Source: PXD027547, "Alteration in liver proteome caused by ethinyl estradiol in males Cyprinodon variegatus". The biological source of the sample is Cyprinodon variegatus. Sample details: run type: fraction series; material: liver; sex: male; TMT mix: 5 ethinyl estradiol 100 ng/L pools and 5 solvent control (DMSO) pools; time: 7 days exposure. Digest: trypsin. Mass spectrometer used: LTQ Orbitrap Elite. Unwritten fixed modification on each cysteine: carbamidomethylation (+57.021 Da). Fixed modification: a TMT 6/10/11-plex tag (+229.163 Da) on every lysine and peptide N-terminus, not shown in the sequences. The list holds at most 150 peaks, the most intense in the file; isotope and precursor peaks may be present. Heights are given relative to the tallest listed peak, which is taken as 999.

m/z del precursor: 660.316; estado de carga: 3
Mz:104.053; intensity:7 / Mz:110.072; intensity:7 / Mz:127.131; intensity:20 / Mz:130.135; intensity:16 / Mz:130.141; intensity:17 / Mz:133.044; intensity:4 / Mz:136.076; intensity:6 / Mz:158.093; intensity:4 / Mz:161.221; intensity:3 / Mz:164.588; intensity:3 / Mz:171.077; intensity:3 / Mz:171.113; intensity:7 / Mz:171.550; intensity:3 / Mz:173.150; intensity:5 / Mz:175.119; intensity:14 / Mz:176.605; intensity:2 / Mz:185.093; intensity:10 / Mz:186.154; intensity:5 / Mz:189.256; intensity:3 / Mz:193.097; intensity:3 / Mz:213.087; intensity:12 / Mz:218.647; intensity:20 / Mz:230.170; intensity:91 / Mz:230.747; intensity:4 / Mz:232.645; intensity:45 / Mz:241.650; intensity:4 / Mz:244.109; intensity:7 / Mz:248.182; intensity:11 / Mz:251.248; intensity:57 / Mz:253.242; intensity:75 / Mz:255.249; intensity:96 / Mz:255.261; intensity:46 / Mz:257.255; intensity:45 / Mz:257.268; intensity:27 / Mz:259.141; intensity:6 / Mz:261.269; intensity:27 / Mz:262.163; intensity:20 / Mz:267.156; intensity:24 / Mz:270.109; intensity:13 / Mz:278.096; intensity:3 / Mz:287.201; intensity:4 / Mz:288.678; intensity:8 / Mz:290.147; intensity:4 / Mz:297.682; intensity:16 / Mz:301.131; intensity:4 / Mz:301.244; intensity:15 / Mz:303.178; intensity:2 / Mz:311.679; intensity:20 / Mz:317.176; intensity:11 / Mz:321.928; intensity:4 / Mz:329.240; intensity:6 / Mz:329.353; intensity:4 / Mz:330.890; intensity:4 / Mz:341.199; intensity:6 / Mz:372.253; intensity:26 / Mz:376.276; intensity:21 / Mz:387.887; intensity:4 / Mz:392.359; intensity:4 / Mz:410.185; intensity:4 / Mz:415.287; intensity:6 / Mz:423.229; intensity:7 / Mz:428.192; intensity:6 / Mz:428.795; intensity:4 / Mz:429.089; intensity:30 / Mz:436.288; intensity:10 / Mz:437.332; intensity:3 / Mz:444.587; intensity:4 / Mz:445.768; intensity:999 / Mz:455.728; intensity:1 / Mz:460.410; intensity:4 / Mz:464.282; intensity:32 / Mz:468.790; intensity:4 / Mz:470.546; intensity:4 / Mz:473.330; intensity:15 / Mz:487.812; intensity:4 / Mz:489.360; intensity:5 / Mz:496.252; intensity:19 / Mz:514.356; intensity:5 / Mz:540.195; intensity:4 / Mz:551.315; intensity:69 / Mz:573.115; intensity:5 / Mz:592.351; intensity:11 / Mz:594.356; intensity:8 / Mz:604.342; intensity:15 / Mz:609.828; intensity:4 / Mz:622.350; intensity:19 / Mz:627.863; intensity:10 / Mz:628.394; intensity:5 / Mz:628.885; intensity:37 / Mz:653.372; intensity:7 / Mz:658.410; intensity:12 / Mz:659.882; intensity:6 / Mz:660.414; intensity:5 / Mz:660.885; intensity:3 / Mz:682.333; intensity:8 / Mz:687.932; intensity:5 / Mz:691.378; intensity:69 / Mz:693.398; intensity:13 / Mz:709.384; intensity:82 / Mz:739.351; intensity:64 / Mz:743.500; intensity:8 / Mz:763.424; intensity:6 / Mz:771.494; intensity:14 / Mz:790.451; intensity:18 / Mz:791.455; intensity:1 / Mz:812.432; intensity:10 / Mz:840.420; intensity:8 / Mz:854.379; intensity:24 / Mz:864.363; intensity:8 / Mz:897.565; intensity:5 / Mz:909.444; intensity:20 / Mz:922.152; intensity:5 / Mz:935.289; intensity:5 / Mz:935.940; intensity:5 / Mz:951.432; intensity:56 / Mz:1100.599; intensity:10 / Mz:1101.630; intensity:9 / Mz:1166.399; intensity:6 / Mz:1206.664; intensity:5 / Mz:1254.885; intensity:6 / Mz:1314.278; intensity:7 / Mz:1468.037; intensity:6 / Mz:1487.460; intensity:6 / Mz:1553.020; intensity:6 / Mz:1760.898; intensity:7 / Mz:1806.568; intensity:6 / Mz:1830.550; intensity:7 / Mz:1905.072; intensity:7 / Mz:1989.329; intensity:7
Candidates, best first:
1) PHSASMSTPDGWGYTR	99%
Calculated mass: 1977.9206 Da; Explained intensity: 28%; Bonds covered: 11 of 15; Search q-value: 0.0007; Residues the ladder does not order: P1-H2, S7-T8, G13-T15
Ions assigned:
104.053,M immonium
110.072,H immonium
127.131,reporter
130.135,reporter
130.141,reporter
136.076,Y immonium
158.093,y1-NH3
175.119,y1
230.170,tag ion
232.645,b2²⁺
259.141,y2-NH3
267.156,b3-H2O²⁺
270.109,int(PDG)
301.131,int(GWG)
311.679,b4²⁺
436.288,a2
464.282,b2
496.252,y4
551.315,b3
594.356,a4
604.342,b4-H2O
622.350,b4
682.333,y5
691.378,b5-H2O
709.384,b5
739.351,y6
812.432,a6
840.420,b6
854.379,y7
909.444,b7-H2O
951.432,y8